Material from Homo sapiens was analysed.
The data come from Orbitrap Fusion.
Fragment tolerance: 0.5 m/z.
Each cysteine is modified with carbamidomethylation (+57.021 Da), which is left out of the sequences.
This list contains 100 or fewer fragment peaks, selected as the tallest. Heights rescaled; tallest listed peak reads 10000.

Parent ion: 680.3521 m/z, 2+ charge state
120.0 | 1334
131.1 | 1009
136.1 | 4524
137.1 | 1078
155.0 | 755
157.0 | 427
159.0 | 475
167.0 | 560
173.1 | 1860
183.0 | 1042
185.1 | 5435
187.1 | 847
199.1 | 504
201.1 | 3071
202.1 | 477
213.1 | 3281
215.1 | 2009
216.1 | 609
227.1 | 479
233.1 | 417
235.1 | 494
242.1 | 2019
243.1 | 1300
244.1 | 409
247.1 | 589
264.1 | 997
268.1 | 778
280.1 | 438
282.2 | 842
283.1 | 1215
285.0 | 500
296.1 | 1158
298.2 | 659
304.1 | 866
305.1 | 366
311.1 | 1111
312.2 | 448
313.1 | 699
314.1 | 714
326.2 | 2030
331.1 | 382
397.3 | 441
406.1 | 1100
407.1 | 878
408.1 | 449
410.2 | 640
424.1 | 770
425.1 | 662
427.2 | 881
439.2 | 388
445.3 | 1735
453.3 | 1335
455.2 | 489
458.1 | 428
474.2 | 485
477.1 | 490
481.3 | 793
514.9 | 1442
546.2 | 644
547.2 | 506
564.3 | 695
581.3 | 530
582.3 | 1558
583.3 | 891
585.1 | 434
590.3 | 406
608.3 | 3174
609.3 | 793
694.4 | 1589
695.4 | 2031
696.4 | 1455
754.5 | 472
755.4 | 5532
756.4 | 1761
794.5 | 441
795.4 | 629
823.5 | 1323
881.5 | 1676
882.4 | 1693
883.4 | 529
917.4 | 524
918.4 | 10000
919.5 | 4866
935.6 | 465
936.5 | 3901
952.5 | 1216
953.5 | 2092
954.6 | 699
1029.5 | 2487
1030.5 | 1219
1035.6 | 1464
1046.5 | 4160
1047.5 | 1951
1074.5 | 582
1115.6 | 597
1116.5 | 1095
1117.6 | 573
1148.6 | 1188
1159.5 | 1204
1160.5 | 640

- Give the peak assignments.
  - y1 +R(+10), 185.1
- y2 +L, 298.2
- y3 +F, 445.3
- y4 +Y, 608.3
- y5 +F, 755.4
- y6 +Y, 918.4
- y7 +Q, 1046.5
- y8 +L, 1159.5
- b2 +EA, 201.1
- b3 +L, 314.1
- y1-H2O, 167.0
- y2-H2O, 280.1
- y3-H2O, 427.2
- y4-H2O, 590.3
- y7-NH3, 1029.5
- b2-H2O, 183.0
- b3-H2O, 296.1
- b4-H2O, 424.1
- a2, 173.1
- imm(F), 120.0
- imm(Y), 136.1
- y4 isotope, 609.3
- y5 isotope, 756.4
- y6 isotope, 919.5
- y7-NH3 isotope, 1030.5
- y7 isotope, 1047.5
- y8 isotope, 1160.5

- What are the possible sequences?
  EALQYFYFLR(+10)
Reliability: confident, 99%
Alternative assignments: -

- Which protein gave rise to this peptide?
  Nuclear pore complex protein Nup93 (NUP93, Q8N1F7), residues 546 to 555.